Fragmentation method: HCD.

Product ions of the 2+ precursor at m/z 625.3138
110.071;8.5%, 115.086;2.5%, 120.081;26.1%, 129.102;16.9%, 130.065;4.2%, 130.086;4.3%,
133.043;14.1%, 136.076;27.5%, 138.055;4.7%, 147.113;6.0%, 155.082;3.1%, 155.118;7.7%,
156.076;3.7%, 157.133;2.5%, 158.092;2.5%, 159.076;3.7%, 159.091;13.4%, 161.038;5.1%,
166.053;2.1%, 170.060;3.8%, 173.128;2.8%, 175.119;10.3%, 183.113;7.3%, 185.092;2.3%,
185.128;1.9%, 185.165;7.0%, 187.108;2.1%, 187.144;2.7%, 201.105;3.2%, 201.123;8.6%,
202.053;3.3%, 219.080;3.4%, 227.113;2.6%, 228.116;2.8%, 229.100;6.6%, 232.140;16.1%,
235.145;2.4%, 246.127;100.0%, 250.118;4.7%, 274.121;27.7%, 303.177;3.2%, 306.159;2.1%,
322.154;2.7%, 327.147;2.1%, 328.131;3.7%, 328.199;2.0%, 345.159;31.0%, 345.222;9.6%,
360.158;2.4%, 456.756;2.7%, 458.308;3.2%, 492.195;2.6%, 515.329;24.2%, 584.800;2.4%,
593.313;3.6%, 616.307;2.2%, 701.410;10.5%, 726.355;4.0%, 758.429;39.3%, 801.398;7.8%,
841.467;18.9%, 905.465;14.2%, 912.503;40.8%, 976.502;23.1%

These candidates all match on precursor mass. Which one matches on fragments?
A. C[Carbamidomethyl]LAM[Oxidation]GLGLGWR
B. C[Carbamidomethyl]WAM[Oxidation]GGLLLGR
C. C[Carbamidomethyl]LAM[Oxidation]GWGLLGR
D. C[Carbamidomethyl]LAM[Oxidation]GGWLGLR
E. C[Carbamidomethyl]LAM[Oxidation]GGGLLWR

C, C[Carbamidomethyl]LAM[Oxidation]GWGLLGR.

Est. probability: 0.99
Explained peaks:
a1 133.043
internal LA-28 157.133
y1-17 158.092
immonium W 159.091
y1 175.119
internal LA 185.128
internal AM[Oxidation] 219.080
y2 232.140
a2 246.127
b2 274.121
b3-18 327.147
y3-17 328.199
b3 345.159
y3 345.222
y4 458.308
b4 492.195
y5 515.329
prec-64^2+ 593.313
prec-18^2+ 616.307
y6 701.410
y7 758.429
y8-64 841.467
y8 905.465
y9-64 912.503
y9 976.502